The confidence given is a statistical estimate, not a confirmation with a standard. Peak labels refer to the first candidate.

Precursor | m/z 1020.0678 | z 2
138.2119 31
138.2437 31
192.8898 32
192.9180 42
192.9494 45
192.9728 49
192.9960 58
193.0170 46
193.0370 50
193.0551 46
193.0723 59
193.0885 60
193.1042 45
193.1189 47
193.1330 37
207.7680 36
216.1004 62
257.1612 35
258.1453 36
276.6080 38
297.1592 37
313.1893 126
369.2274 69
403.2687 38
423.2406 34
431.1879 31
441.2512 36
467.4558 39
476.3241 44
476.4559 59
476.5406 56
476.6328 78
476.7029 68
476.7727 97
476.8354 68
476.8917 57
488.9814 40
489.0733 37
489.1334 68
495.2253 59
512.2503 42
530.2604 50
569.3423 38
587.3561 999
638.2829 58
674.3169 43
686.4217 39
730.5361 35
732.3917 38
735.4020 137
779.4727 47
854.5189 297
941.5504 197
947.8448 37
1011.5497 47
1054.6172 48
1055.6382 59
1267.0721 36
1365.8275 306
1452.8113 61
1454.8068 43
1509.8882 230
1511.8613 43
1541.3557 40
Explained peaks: [(403.2687, "y3 +KQK"), (587.3561, "y5 +PS"), (686.4217, "y6 +V"), (854.5189, "y8 +PA"), (941.5504, "y9 +S"), (1054.6172, "y10 +L"), (1365.8275, "y13 +PTL"), (1509.8882, "y15 +GS"), (216.1004, "b3 +GGT"), (431.1879, "b5 +SQ"), (530.2604, "b6 +V"), (674.3169, "b8 +GS"), (257.1612, "y2-H2O"), (258.1453, "y2-NH3"), (569.3423, "y5-H2O"), (512.2503, "b6-H2O"), (1011.5497, "p-NH3 2+"), (313.1893, "internal PSK"), (441.2512, "internal PSKQ")]
Top candidate: GGTSQVGSPTLLSPAVPSKQK
Est. probability: 99%
Modifications: none
Molecular formula: C88H151N25O30
Precursor mass error: +7.4 ppm
Explained intensity: 54%
Bonds covered: 10 of 20
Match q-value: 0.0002
Species: Homo sapiens
Observed mass: 2038.121 Da

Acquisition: The sample is from Homo sapiens. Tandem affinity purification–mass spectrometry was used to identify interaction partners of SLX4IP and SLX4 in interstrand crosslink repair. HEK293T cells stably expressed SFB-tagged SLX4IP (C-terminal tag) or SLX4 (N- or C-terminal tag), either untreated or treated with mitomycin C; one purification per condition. Recorded for this sample: strain: HEK293T; material: cells; treatment: mitomycin C; dose: 100 ng/ml; time: 24 h; extract: tandem affinity purification (streptavidin and S-protein beads). The peptides come from proteins digested with trypsin. Tandem mass spectra were obtained on Q Exactive by means of HCD fragmentation.